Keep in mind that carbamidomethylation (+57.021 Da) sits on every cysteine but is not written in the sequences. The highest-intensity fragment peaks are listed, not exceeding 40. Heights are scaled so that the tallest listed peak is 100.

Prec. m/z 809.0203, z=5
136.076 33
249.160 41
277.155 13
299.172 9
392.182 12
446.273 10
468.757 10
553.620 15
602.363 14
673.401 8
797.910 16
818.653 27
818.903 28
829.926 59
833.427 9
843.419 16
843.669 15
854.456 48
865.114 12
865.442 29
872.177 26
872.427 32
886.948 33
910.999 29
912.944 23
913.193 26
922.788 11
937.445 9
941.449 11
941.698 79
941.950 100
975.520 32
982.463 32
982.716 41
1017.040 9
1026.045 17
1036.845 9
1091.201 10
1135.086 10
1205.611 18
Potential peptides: {"LNALKPDNRIESEGGLIETW[Dioxidation]NPNNKPFQCAGVALSR": "40%"}
Fragment annotation: 299.172 -> b3+, 446.273 -> y4+, 553.620 -> y15+++, 602.363 -> y6+, 673.401 -> y7+, 797.910 -> b15++, 829.926 -> y15++, 833.427 -> y8+, 854.456 -> b16++, 865.442 -> b23+++, 886.948 -> y16++, 910.999 -> b17++, 975.520 -> b18++, 1017.040 -> b19-H2O++, 1026.045 -> b19++, 1135.086 -> b20++, 1205.611 -> y11+

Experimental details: Metaproteomic survey of 17 fermented foods, each analysed in triplicate, to measure how much microbial protein contributes to the food proteome. This subset holds three tempeh runs. Digestion: trypsin. Tandem mass spectra were obtained on Orbitrap Exploris 480 by means of HCD fragmentation.